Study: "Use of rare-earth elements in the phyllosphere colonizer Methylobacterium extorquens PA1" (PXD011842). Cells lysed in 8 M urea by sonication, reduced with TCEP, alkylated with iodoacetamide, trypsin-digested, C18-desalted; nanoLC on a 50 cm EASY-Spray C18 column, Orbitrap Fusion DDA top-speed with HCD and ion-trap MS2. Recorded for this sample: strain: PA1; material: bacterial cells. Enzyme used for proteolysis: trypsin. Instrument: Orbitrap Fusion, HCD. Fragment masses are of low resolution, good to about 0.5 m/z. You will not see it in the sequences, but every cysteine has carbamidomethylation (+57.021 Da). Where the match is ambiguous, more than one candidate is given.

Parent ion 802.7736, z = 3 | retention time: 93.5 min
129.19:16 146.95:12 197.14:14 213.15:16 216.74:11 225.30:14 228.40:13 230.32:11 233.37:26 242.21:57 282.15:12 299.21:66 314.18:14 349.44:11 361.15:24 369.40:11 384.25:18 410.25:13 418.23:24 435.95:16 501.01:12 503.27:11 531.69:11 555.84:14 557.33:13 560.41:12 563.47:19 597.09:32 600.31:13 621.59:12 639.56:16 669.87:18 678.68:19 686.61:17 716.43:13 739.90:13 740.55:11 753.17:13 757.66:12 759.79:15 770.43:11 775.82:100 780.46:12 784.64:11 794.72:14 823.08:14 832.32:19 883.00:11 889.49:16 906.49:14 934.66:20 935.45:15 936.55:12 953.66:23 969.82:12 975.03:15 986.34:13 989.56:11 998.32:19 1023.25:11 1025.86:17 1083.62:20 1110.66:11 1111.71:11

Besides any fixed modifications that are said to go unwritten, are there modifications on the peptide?
None to report.

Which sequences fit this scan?
IQGIGAGFIPDNLHTDILDGVLK 99%

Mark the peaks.
y1+ = 146.95, y7+ = 757.66, y10+ = 1110.66, y10++ = 555.84, y12++ = 669.87, y14++ = 775.82, y15++ = 832.32, y18++ = 969.82, y19++ = 998.32, b2+ = 242.21, b3+ = 299.21, b7+ = 597.09, y1-H2O+ = 129.19, b3-NH3+ = 282.15

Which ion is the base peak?
That's y14++ at m/z 775.82, in other words the last 14 residues (PDNLHTDILDGVLK), charge 2+.

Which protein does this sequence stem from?
cysteine synthase (BK022_11395, A0A1S1P688), residues 237 to 259; number of other genes with the same peptide: 1.

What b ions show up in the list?
b2, b3 and b7.